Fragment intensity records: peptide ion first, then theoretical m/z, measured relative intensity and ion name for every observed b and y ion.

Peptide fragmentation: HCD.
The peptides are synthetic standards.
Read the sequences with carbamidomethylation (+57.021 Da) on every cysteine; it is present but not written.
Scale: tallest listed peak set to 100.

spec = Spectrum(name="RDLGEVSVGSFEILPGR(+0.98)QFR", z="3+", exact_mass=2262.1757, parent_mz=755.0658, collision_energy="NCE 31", masses=np.array([175.119, 381.206, 437.748, 450.246, 457.241, 571.283, 638.812, 664.353, 670.352, 704.373, 757.384, 761.405, 856.452, 874.489, 913.474, 987.573, 1000.506, 1116.616, 1147.574, 1276.617, 1389.701, 1502.785]), heights=np.array([4, 28, 7, 3, 8, 8, 12, 8, 10, 4, 10, 100, 15, 24, 9, 7, 14, 4, 3, 34, 12, 4]), assignment=["y1", "y6^2", "y7^2", "y3", "b9^2", "b5", "b12^2", "y5", "b6", "y12^2", "b7", "y6", "b8", "y7", "b9", "y8", "b10", "y9", "b11", "b12", "b13", "b14"])

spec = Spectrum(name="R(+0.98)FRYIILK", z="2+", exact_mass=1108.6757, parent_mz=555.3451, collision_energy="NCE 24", masses=np.array([147.113, 260.197, 369.208, 373.281, 425.750, 482.292, 486.365, 624.325, 649.428, 737.409, 850.493, 963.577]), heights=np.array([57, 61, 23, 15, 20, 2, 2, 6, 2, 45, 100, 73]), assignment=["y1", "y2", "b5^2", "y3", "b6^2", "b7^2", "y4", "b4", "y5", "b5", "b6", "b7"])

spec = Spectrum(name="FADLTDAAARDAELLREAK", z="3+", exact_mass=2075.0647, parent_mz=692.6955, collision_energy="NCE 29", masses=np.array([218.150, 219.113, 334.140, 447.224, 465.274, 548.271, 636.357, 671.875, 707.394, 729.462, 764.908, 815.431, 865.447, 871.973, 929.487, 929.968, 965.005, 965.487]), heights=np.array([3, 21, 30, 2, 2, 2, 3, 5, 20, 2, 25, 61, 7, 26, 90, 100, 29, 38]), assignment=["y2", "b2", "b3", "b4", "y8^2", "b5", "y11^2", "y12^2", "y13^2", "y6", "y14^2", "y15^2", "b16^2", "y16^2", "y17^2", "b17^2", "y18^2", "b18^2"])

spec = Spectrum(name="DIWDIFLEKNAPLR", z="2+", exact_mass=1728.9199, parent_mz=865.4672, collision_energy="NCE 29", masses=np.array([229.118, 385.256, 415.198, 530.225, 570.336, 600.859, 643.309, 698.431, 751.412, 807.954, 827.473, 903.461, 940.557, 1087.626, 1200.710, 1315.737]), heights=np.array([14, 14, 10, 74, 31, 28, 14, 35, 100, 15, 42, 11, 46, 93, 13, 34]), assignment=["b2", "y3", "b3", "b4", "y5", "y10^2", "b5", "y6", "y12^2", "y13^2", "y7", "b7", "y8", "y9", "y10", "y11"])

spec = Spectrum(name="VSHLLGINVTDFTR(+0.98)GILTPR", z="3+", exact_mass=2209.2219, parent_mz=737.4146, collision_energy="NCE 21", masses=np.array([175.119, 272.172, 373.219, 407.251, 417.745, 437.251, 457.775, 467.279, 486.303, 517.803, 531.309, 550.335, 575.317, 588.822, 599.388, 607.356, 639.346, 648.851, 656.409, 699.375, 720.440, 777.917, 806.428, 813.494, 834.483, 862.970, 914.542, 919.512, 933.552, 970.036, 1034.599, 1061.610, 1149.626, 1176.637, 1277.685, 1296.695]), heights=np.array([1, 73, 100, 6, 2, 5, 8, 5, 50, 10, 7, 6, 14, 2, 12, 1, 5, 8, 69, 12, 10, 28, 20, 16, 6, 33, 12, 43, 9, 28, 5, 7, 8, 5, 5, 5]), assignment=["y1", "y2", "y3", "y7^2", "b8^2", "b4", "y8^2", "b9^2", "y4", "b10^2", "y9^2", "b5", "b11^2", "y10^2", "y5", "b6", "y11^2", "b12^2", "y6", "b13^2", "b7", "b14^2", "b15^2", "y7", "b8", "b16^2", "y8", "b17^2", "b9", "b18^2", "b10", "y9", "b11", "y10", "y11", "b12"])

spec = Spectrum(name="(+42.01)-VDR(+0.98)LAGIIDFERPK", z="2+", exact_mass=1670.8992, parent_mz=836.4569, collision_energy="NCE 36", masses=np.array([244.166, 257.113, 400.267, 414.198, 527.282, 529.309, 573.319, 598.320, 629.861, 655.341, 676.378, 791.405, 904.489, 1017.573, 1074.594, 1145.631, 1258.715]), heights=np.array([9, 29, 17, 23, 12, 6, 2, 2, 2, 5, 42, 30, 55, 25, 100, 99, 40]), assignment=["y2", "b2", "y3", "b3", "b4", "y4", "y10^2", "b5", "y11^2", "b6", "y5", "y6", "y7", "y8", "y9", "y10", "y11"])

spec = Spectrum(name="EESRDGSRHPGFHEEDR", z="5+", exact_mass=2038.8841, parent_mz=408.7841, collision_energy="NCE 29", masses=np.array([175.119, 290.146, 329.482, 343.149, 416.683, 419.188, 445.194, 456.213, 459.207, 475.220, 493.720, 502.226, 513.563, 548.231, 604.774, 685.290, 832.358, 889.380]), heights=np.array([40, 35, 100, 57, 3, 41, 48, 7, 3, 17, 47, 7, 3, 75, 3, 22, 3, 8]), assignment=["y1", "y2", "y8^3", "y5^2", "y6^2", "y3", "y7^2", "y11^3", "b8^2", "y12^3", "y8^2", "b4", "y13^3", "y4", "b11^2", "y5", "y6", "y7"])

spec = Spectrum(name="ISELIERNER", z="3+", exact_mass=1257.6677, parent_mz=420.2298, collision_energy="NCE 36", masses=np.array([175.119, 201.123, 287.656, 304.162, 330.166, 352.178, 408.720, 418.204, 443.250, 465.262, 529.783, 573.299, 574.306, 703.348, 816.432]), heights=np.array([37, 5, 16, 4, 16, 3, 8, 10, 1, 32, 20, 100, 17, 2, 2]), assignment=["y1", "b2", "y4^2", "y2", "b3", "y5^2", "y6^2", "y3", "b4", "y7^2", "y8^2", "y9^2", "y4", "y5", "y6"])